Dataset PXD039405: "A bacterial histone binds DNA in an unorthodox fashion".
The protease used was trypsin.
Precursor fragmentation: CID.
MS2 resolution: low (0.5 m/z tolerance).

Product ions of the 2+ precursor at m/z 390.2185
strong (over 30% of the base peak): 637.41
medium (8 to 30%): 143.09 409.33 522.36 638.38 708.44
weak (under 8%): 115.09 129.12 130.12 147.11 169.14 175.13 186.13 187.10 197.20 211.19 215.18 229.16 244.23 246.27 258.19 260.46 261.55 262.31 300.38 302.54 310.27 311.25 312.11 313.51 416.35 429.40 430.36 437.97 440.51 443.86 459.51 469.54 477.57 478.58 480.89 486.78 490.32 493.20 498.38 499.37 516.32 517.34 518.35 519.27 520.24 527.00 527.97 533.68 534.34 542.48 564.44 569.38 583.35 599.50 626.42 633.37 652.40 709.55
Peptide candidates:
* AADLYVK	99%
Modified residues: none | Calculated monoisotopic mass: 778.4225 Da | Intensity explained: 68% | Protein match: Thiamine pyrimidine synthase (nrtA, Q6MLI9) | Location: 304-310 | Species: Bdellovibrio bacteriovorus
Peak identities:
mz,ion
147.11,y1
246.27,y2
409.33,y3
522.36,y4
637.41,y5
708.44,y6
143.09,b2
258.19,b3
534.34,b5
633.37,b6
310.27,y5-H2O++
115.09,a2
638.38,y5 iso1
709.55,y6 iso1